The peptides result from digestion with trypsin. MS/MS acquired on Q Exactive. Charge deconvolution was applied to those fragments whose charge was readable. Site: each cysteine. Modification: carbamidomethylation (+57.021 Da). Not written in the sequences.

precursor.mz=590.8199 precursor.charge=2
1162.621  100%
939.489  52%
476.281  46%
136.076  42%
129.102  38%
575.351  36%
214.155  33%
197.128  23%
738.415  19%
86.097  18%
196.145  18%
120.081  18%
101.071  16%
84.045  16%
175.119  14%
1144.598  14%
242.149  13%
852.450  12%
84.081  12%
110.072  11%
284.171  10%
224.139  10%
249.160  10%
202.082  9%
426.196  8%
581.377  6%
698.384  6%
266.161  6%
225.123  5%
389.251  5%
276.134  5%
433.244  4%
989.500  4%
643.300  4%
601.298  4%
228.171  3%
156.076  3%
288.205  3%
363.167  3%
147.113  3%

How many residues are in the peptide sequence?
10 residues in total.

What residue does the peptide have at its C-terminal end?
R (arginine).

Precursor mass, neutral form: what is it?
The m/z less the proton mass (1.00728), all multiplied by 2, is 1179.625 Da.

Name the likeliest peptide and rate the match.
{"QLSNYVSTLR": "almost certain, 99%"}

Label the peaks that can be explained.
y8 at 939.49; y4 at 476.28; imm Y at 136.08; y5 at 575.35; a2 at 214.16; y6 at 738.42; imm L/I at 86.10; a1 at 101.07; imm Q-NH3 at 84.05; y1 at 175.12; b2 at 242.15; y7 at 852.45; b2-H2O at 224.14; SN internal at 202.08; b4-NH3 at 426.20; b2-NH3 at 225.12; y3 at 389.25; b9-NH3 at 989.50; y2 at 288.21